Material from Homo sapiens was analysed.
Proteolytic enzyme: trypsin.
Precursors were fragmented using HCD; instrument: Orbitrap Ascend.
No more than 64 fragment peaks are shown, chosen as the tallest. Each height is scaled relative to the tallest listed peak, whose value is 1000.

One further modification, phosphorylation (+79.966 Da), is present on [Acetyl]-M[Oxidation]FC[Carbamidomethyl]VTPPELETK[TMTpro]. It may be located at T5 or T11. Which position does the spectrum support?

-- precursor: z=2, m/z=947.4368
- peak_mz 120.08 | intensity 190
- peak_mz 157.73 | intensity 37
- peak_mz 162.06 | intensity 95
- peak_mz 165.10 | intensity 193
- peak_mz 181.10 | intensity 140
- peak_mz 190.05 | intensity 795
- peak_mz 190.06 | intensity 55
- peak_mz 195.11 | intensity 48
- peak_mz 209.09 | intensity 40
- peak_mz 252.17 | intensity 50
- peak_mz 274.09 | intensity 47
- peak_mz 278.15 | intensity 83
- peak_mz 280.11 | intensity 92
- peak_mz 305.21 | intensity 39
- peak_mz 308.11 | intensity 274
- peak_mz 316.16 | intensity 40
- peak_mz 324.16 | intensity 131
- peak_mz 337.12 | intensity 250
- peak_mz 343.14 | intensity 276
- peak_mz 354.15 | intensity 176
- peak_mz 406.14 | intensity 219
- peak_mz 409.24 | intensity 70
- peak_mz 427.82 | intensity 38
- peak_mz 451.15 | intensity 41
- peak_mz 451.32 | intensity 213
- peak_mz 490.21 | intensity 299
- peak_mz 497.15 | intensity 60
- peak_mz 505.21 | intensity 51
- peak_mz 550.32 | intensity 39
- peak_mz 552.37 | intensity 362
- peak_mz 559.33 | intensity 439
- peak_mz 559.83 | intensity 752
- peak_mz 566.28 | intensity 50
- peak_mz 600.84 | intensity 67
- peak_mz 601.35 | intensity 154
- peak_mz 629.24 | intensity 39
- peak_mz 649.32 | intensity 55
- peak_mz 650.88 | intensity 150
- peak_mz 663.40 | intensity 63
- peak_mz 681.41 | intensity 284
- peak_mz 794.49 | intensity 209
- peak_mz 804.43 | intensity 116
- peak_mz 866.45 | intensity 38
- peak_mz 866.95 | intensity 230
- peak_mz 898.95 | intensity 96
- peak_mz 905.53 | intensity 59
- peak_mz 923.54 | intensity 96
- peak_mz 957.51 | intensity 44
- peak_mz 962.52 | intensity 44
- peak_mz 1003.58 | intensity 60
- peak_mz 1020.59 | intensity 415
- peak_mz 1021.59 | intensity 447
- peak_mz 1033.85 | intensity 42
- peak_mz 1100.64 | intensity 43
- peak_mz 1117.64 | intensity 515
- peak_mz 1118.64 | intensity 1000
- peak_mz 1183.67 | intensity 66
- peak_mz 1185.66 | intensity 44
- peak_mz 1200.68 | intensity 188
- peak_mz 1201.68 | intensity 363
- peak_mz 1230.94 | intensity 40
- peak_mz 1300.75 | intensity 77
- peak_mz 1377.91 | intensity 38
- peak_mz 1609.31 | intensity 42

The modification lies on T5, hence [Acetyl]-M[Oxidation]FC[Carbamidomethyl]VT[Phospho]PPELETK[TMTpro]. The fragment evidence, y7(2+) at 559.33, y6 at 1020.59 and y7 at 1117.64, agrees with T5 but not with T11.

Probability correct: 0.99
Annotated peaks: y1 at 451.32 | y2 at 552.37 | y3 at 681.41 | y4 at 794.49 | y5 at 923.54 | y6 at 1020.59 | y7 at 1117.64 | y7(2+) at 559.33 | b1 at 190.05 | b2 at 337.12 | b3 at 497.15 | y3-H2O at 663.40 | y5-H2O at 905.53 | y7-H2O(2+) at 550.32 | y8-H3PO4 at 1200.68 | y8-H3PO4(2+) at 600.84 | a1 at 162.06 | PP internal at 195.11 | FC[Carbamidomethyl]-CO internal at 280.11 | FC[Carbamidomethyl] internal at 308.11 | PPE internal at 324.16 | PPELE internal at 566.28 | imm. F at 120.08 | cleaved tag at 305.21 | y6+i at 1021.59